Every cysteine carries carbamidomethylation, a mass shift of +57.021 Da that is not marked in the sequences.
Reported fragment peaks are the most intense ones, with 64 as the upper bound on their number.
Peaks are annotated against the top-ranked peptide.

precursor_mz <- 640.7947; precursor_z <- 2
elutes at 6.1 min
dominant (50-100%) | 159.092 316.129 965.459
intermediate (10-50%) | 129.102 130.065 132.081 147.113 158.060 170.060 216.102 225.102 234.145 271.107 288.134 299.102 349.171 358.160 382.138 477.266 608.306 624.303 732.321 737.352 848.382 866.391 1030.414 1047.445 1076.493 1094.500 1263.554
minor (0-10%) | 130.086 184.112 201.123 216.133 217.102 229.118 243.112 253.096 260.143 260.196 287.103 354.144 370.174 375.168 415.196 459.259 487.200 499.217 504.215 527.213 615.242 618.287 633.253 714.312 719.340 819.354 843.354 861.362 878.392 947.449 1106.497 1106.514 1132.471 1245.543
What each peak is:
| m/z | ion |
|---|---|
| 147.113 | y1 +K |
| 234.145 | y2 +S |
| 866.391 | y7 |
| 965.459 | y8 +V |
| 1094.500 | y9 +E |
| 316.129 | b2 +WE |
| 415.196 | b3 +V |
| 1047.445 | b8 |
| 129.102 | y1-18 |
| 130.086 | y1-17 |
| 216.133 | y2-18 |
| 848.382 | y7-18 |
| 947.449 | y8-18 |
| 1076.493 | y9-18 |
| 1030.414 | b8-17 |
| 288.134 | a2 |
| 201.123 | int EV-28 |
| 229.118 | int EV |
| 260.143 | int MK |
| 504.215 | int DEMK |
| 159.092 | imm W |
First choice: WEVDEMKESK
P(correct): 0.60
Competing matches: WEVEDMKESK 0.40
Two adjacent residues could be the other way round.
Precursor neutral mass: 1279.575 Da

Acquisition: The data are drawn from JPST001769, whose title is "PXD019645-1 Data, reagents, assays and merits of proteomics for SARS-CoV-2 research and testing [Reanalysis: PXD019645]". Digest: trypsin. The data come from Orbitrap Fusion Lumos.